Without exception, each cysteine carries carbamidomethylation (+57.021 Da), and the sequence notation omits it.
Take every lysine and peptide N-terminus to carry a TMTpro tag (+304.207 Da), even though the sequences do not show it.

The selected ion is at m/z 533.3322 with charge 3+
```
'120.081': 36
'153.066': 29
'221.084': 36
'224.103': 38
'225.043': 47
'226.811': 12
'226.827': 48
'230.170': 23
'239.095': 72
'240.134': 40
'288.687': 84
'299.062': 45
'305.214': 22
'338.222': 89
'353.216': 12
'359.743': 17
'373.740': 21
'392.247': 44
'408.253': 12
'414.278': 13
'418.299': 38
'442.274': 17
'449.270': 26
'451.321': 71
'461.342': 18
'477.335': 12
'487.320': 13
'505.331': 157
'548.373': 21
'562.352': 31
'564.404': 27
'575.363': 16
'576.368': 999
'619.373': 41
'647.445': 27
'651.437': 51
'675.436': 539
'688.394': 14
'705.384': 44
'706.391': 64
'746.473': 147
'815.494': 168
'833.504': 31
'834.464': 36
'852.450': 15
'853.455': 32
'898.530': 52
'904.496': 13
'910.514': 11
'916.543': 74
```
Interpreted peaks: y1 +K (451.321), y2 +L (564.404), y3 +S (651.437), y8^2+ (575.363), b1 +S (392.247), b2 +G (449.270), b3 +L (562.352), b4 +G (619.373), b6 +SQ (834.464), b5-18 (688.394), tag ion (305.214)
Rank 1: SGLGSQISLK - 0.90
Molecular formula: C58[13C]14H126N14[15N]4O21 | Monoisotopic mass: 1596.9696 Da | Mass error: +3.2 ppm | Cleavages seen: 8 of 9 | Organism: Bdellovibrio bacteriovorus

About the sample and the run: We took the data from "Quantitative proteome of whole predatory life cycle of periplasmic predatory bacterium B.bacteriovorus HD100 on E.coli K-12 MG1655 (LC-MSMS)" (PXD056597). The sample comes from Bdellovibrio bacteriovorus HD100. Sample details: strain: HD100 and K-12 MG1655; material: cell pellet; genotype: wild type; medium: Ca/HEPES buffer. Digestion enzyme: trypsin. Spectrometer: Orbitrap Fusion Lumos.